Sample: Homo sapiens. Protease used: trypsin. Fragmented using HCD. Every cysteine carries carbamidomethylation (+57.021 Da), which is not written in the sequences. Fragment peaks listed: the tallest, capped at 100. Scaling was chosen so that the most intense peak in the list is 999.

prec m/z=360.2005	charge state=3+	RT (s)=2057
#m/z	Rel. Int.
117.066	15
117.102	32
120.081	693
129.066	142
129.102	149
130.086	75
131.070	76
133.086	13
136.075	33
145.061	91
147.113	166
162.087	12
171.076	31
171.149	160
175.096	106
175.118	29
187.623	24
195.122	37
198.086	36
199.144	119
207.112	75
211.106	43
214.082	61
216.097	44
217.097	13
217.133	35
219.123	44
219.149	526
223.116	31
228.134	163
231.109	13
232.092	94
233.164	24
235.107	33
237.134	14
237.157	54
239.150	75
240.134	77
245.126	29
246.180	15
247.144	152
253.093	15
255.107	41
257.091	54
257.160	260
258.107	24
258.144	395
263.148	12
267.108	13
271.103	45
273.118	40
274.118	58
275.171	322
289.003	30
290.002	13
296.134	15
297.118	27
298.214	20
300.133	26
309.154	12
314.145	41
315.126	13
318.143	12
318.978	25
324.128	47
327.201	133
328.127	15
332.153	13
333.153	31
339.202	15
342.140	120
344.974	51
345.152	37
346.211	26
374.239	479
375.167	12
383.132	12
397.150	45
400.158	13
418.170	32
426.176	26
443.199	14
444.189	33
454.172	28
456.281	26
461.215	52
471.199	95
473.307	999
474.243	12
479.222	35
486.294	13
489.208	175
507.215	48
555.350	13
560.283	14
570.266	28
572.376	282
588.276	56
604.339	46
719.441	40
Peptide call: GASGSFVVVQK, probability 99%
Chemical formula: C48H79N13O15; Monoisotopic mass: 1077.5819 Da; Matched intensity: 78%; Cleavages seen: 9 of 10; Protein: Heterochromatin protein 1-binding protein 3 (HP1BP3, Q5SSJ5); Organism: Homo sapiens; Measured neutral mass: 1077.580 Da; Residues the ladder does not order: G1-A2
Peaks accounted for: [(473.307, "y(4)"), (120.081, "immonium F"), (219.149, "internal FV-CO"), (374.239, "y(3)"), (258.144, "y(2)-NH3"), (275.171, "y(2)"), (572.376, "y(5)"), (257.160, "y(2)-H2O"), (489.208, "b(6)-H2O"), (147.113, "y(1)"), (228.134, "internal VQ"), (171.149, "internal VV-CO"), (247.144, "internal FV"), (129.102, "y(1)-H2O"), (129.066, "b(2)"), (327.201, "internal VVQ"), (342.140, "b(5)-H2O"), (199.144, "internal VV"), (232.092, "internal SGS"), (145.061, "internal SG"), (130.086, "y(1)-NH3"), (207.112, "internal SF-CO"), (214.082, "internal SGS-H2O"), (588.276, "b(7)-H2O"), (237.157, "y(4)++"), (507.215, "b(6)"), (216.097, "b(3)"), (255.107, "b(4)-H2O"), (273.118, "b(4)"), (719.441, "y(6)"), (198.086, "b(3)-H2O"), (479.222, "a(6)"), (235.107, "internal SF"), (245.126, "a(4)"), (456.281, "y(4)-NH3"), (346.211, "internal FVV"), (187.623, "y(3)++"), (298.214, "internal VVV"), (117.066, "internal SG-CO"), (555.350, "y(5)-NH3"), (217.097, "internal SF-H2O")]